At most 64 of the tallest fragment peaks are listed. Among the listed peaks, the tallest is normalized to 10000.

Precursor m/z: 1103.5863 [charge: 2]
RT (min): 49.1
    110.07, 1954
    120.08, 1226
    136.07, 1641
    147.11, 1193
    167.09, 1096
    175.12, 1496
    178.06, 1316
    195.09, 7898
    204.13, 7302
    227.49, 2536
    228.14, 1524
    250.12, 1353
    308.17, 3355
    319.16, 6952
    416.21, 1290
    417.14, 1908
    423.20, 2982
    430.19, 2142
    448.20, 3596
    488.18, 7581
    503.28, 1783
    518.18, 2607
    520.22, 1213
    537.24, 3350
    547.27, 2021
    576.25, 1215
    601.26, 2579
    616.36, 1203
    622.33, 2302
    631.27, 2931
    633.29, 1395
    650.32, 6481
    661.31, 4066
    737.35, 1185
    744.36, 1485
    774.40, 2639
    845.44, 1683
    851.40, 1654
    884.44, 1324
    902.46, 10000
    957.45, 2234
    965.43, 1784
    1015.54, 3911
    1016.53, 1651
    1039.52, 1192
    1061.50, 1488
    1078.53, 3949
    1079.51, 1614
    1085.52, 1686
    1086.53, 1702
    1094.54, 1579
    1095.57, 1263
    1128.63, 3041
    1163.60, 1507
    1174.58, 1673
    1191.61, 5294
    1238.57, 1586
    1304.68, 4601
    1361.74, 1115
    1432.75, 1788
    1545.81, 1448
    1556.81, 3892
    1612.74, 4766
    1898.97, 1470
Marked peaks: 147.11 y1; 204.13 y2; 319.16 y3; 448.20 y4; 547.27 y5; 661.31 y6; 774.40 y7; 845.44 y8; 902.46 y9; 1015.54 y10; 1128.63 y11; 1556.81 y15; 1898.97 y18; 195.09 b2; 308.17 b3; 423.20 b4; 537.24 b5; 650.32 b6; 737.35 b7; 851.40 b8; 965.43 b9; 1078.53 b10; 1191.61 b11; 1304.68 b12; 1432.75 b14; 1545.81 b15; 430.19 y4-H2O; 884.44 y9-H2O; 520.22 b5-NH3; 633.29 b6-NH3; 1061.50 b10-NH3; 1174.58 b11-NH3; 167.09 a2; 622.33 a6; 228.14 internal NI; 110.07 H immonium
Candidates, best first: {"GHLDNISNNLLIGAINVEN(+0.98)GK": "90%"}
PTMs: deamidation on N19
Monoisotopic mass: 2205.1390 Da
Mass error: +8.6 ppm
Matched intensity: 67%
Protein match: Aconitate hydratase, mitochondrial (ACO2, P20004)
Protein's organism: Bos taurus
Observed mass: 2205.158 Da

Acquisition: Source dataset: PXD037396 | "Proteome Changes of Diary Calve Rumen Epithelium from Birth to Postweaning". Species sampled: Bos taurus. Conditions of this sample: strain: Holstein; material: rumen epithelium. The protein sample was treated with trypsin for digestion. Note that the data were acquired on Q Exactive HF with HCD fragmentation.